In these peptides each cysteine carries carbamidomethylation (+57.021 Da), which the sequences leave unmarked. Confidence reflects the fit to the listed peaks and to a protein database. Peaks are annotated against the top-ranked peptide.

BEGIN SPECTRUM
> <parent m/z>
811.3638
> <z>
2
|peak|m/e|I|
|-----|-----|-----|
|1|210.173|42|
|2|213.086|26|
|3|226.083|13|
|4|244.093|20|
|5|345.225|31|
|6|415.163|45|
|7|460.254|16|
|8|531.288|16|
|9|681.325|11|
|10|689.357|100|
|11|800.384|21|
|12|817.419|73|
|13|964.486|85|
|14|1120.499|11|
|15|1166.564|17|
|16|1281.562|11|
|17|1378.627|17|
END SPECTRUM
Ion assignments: y3+ +AVR = 345.225; y4+ +D = 460.254; y5+ +A = 531.288; y7+ +GT = 689.357; y8+ +Q = 817.419; y9+ +F = 964.486; y10+ +W(+15.99) = 1166.564; y12+ +PD = 1378.627; b2+ +EN = 244.093; y8-NH3+ = 800.384; b2-H2O+ = 226.083; PD internal = 213.086; PDW(+15.99) internal = 415.163
Putative peptide: ENPDW(+15.99)FQGTADAVR (probable)
Formula: C70H100N20O25; Monoisotopic mass: 1620.7168 Da; Share of listed intensity explained: 87%; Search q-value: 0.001; Residues whose order the peaks leave open: E1-N2, P3-D4, G8-T9, A12-R14

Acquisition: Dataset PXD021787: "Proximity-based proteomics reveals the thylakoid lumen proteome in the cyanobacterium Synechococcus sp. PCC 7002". Species listed for the study: Synechococcus sp. and Picosynechococcus sp. PCC 7002. Sample details: strain: PCC 7002; material: cells; medium: A+ medium, 37 °C, continuous light; treatment: biotin-phenol 2.5 mM 30 min then H2O2 10 mM 1 min (APEX2 labelling); extract: streptavidin enrichment of biotinylated proteins, on-bead trypsin digest. The protease here was trypsin. These spectra were measured on Q Exactive HF-X. Fragment m/z values are singly charged equivalents where a charge could be assigned, and as recorded otherwise.